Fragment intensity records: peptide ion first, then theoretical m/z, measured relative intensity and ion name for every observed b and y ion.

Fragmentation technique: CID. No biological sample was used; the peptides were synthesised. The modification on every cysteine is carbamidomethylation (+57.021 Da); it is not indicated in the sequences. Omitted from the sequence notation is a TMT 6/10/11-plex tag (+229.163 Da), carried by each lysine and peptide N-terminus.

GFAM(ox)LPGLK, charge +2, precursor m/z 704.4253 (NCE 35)
- mz=376.276 int=250 y_1+
- mz=505.297 int=125 b_3+
- mz=643.434 int=1000 y_4+
- mz=652.333 int=250 b_4+
- mz=756.518 int=125 y_5+
- mz=765.417 int=250 b_5+

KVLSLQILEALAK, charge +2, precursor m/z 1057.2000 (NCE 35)
- mz=376.276 int=620 y_1+
- mz=447.313 int=540 y_2+
- mz=560.397 int=380 y_3+
- mz=564.381 int=570 b_6++
- mz=587.428 int=900 b_1+
- mz=614.397 int=10 y_9++
- mz=620.923 int=660 b_7++
- mz=631.434 int=670 y_4+
- mz=677.465 int=310 b_8++
- mz=686.497 int=570 b_2+
- mz=714.455 int=20 y_11++
- mz=741.987 int=1000 b_9++
- mz=760.477 int=450 y_5+
- mz=763.990 int=50 y_12++
- mz=777.505 int=630 b_10++
- mz=799.581 int=580 b_3+
- mz=834.047 int=210 b_11++
- mz=869.566 int=160 b_12++
- mz=873.561 int=580 y_6+
- mz=886.613 int=430 b_4+
- mz=986.645 int=380 y_7+
- mz=999.697 int=440 b_5+
- mz=1114.703 int=340 y_8+
- mz=1127.755 int=770 b_6+
- mz=1227.787 int=270 y_9+
- mz=1240.839 int=670 b_7+
- mz=1314.819 int=540 y_10+
- mz=1353.923 int=450 b_8+
- mz=1427.903 int=580 y_11+
- mz=1482.966 int=700 b_9+
- mz=1526.972 int=490 y_12+
- mz=1554.003 int=490 b_10+
- mz=1667.087 int=520 b_11+
- mz=1738.124 int=380 b_12+

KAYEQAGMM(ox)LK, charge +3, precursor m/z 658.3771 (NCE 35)
- mz=376.276 int=833 y_1+
- mz=411.268 int=167 b_3++
- mz=475.789 int=667 b_4++
- mz=489.360 int=500 y_2+
- mz=539.818 int=833 b_5++
- mz=575.337 int=1000 b_6++
- mz=587.428 int=167 b_1+
- mz=603.848 int=833 b_7++
- mz=636.395 int=833 y_3+
- mz=742.886 int=500 b_9++
- mz=767.436 int=333 y_4+
- mz=799.428 int=333 b_10++
- mz=824.457 int=333 y_5+

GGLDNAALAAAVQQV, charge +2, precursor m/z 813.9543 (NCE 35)
- mz=246.145 int=55 y_2+
- mz=374.203 int=206 y_3+
- mz=457.297 int=27 b_3+
- mz=473.272 int=151 y_4+
- mz=544.309 int=260 y_5+
- mz=572.324 int=41 b_4+
- mz=615.346 int=329 y_6+
- mz=686.367 int=356 b_5+
- mz=757.404 int=164 b_6+
- mz=799.467 int=137 y_8+
- mz=828.441 int=247 b_7+
- mz=870.504 int=68 y_9+
- mz=941.541 int=534 y_10+
- mz=1012.562 int=644 b_9+
- mz=1083.600 int=781 b_10+
- mz=1154.637 int=562 b_11+
- mz=1253.705 int=1000 b_12+
- mz=1381.764 int=315 b_13+